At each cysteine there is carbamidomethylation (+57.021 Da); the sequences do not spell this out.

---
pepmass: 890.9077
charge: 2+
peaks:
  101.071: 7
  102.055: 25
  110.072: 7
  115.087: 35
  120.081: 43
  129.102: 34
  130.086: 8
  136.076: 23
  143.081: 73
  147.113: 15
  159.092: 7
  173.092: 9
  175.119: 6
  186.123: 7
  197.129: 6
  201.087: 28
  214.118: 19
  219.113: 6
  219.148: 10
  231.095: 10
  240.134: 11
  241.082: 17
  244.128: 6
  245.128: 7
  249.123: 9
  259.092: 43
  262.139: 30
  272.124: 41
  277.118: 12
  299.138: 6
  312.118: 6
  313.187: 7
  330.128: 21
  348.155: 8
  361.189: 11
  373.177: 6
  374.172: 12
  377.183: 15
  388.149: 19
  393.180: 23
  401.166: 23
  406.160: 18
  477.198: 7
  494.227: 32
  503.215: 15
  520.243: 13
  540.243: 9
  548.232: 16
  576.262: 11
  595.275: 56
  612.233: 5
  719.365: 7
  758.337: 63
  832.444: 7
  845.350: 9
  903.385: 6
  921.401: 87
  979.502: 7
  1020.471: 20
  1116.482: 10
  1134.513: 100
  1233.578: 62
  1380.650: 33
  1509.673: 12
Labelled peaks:
- 147.11: y1 +K
- 262.14: y2 +D
- 393.18: y3 +M
- 494.23: y4 +T
- 595.28: y5 +T
- 758.34: y6 +Y
- 921.40: y7 +Y
- 1020.47: y8 +V
- 1134.51: y9 +N
- 1233.58: y10 +V
- 1380.65: y11 +F
- 143.08: b2 +AA
- 272.12: b3 +E
- 401.17: b4 +E
- 548.23: b5 +F
- 129.10: y1-H2O
- 130.09: y1-NH3
- 477.20: y4-NH3
- 903.39: y7-H2O
- 115.09: a2
- 244.13: a3
- 520.24: a5
- 173.09: internal AE-CO
- 186.12: internal VN-CO
- 201.09: internal AE
- 214.12: internal VN
- 231.10: internal EE-CO
- 241.08: internal EE-H2O
- 249.12: internal EF-CO
- 259.09: internal EE
- 277.12: internal EF
- 312.12: internal AEE-H2O
- 313.19: internal VNV
- 330.13: internal AEE
- 361.19: internal FVN
- 377.18: internal NVY
- 388.15: internal EEF-H2O
- 406.16: internal EEF
- 540.24: internal NVYY
- 102.06: immonium E
- 120.08: immonium F
- 136.08: immonium Y
Possible identities: {"AAEEFVNVYYTTMDK": 0.99}
Mods: none
Elemental formula: C80H117N17O27S
Calculated mass: 1779.8026 Da
Cleavages seen: 13 of 14
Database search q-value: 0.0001
Protein match: NTF2-related export protein 1 (NXT1, Q9UKK6)
Organism: Homo sapiens
Precursor neutral mass: 1779.801 Da
Residues whose order the peaks leave open: none

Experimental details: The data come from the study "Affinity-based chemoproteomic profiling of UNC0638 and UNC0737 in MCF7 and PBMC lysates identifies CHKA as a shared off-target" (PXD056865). Sample from Homo sapiens. Sample details: strain: MCF7; material: whole cell lysate; extract: affinity pull-down on immobilised UNC0965 (biotinylated UNC0638). Protease used: trypsin. Instrument of acquisition: Q Exactive. Fragments with a clear isotope pattern were recalculated as singly charged ions.